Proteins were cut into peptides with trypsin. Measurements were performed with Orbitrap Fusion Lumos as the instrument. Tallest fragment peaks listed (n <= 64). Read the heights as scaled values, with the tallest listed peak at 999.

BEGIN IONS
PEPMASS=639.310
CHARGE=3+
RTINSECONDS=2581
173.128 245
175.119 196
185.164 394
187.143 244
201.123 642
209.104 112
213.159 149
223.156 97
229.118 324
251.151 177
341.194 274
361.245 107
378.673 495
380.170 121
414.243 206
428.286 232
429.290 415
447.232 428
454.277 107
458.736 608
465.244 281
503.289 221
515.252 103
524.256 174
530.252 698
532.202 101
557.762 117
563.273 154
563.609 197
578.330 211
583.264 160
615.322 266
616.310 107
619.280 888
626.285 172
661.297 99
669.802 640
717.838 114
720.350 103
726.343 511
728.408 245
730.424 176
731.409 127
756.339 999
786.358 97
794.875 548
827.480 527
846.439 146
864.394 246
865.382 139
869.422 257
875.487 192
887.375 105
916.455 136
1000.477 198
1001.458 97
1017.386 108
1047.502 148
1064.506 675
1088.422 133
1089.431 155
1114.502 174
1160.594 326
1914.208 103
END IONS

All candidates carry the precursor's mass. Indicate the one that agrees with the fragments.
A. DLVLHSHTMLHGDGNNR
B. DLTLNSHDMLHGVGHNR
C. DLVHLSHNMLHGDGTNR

Candidate C: DLVHLSHNMLHGDGTNR. Matched b and y ions by option: 8 for A, 2 for B and 20 for C.

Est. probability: 0.99
Interpreted peaks: y7 756.339, y6 619.280, y14+++ 530.252, a2 201.123, y12++ 669.802, b8++ 458.736, y14++ 794.875, y13++ 726.343, y7++ 378.673, y4 447.232, LV-CO internal 185.164, b10 1160.594, b2 229.118, b4 465.244, y8 869.422, b5 578.330, y15+++ isotope 563.609, y1 175.119, HL internal 251.151, y10 1114.502, b9++ 524.256, y11++ 626.285, y15+++ 563.273, LV internal 213.159, b9 1047.502, b8 916.455, y10++ 557.762, y13-NH3++ 717.838, b9-H2O++ 515.252, y12-NH3++ 661.297, y14-NH3++ 786.358, HL-CO internal 223.156